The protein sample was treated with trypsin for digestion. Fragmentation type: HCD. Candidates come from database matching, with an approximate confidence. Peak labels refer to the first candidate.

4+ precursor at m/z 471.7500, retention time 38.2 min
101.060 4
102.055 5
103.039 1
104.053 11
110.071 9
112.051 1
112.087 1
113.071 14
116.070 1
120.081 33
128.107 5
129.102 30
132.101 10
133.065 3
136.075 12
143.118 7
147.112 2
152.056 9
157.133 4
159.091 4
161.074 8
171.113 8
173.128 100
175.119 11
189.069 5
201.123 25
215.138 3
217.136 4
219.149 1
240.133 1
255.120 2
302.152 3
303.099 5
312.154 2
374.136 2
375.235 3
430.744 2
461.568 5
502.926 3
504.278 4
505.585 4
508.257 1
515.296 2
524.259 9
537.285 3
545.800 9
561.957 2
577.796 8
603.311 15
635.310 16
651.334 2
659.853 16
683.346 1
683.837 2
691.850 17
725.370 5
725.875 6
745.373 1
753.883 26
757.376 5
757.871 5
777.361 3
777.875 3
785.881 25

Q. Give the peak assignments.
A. y1 at 175.12, y6^2+ at 430.74, y7^2+ at 504.28, y8^2+ at 577.80, y9^2+ at 635.31, y10^2+ at 691.85, y10^3+ at 461.57, y11^2+ at 757.38, y12^2+ at 785.88, y12^3+ at 524.26, y13^3+ at 561.96, b2 at 201.12, y8-CH4SO^2+ at 545.80, y9-CH4SO^2+ at 603.31, y10-CH4SO^2+ at 659.85, y10-NH3^2+ at 683.35, y11-CH4SO^2+ at 725.37, y12-CH4SO^2+ at 753.88, y12-NH3^2+ at 777.36, a2 at 173.13, IG-CO internal at 143.12, GM-CO internal at 161.07, IG internal at 171.11, GM internal at 189.07, IGM internal at 302.15, M immonium at 104.05, H immonium at 110.07, R-NH3 immonium at 112.09, F immonium at 120.08, Y immonium at 136.08, y11-CH4SO^2+ 13C at 725.88, y11^2+ 13C at 757.87

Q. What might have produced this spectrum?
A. SIIGMIDM(ox)FHKYTRR
Conf.: 90%

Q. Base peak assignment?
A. At m/z 173.128: a2, corresponding to the first 2 residues (SI), charge 1+, minus CO.

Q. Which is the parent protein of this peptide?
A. Protein S100-A7 (S100A7, P31151), residues 9 to 23.

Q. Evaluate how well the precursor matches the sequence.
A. The calculated m/z equals 471.7459; accordingly, the error equals +8.6 ppm.

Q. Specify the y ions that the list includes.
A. y1, y6, y7, y8, y9, y10, y11, y12 and y13.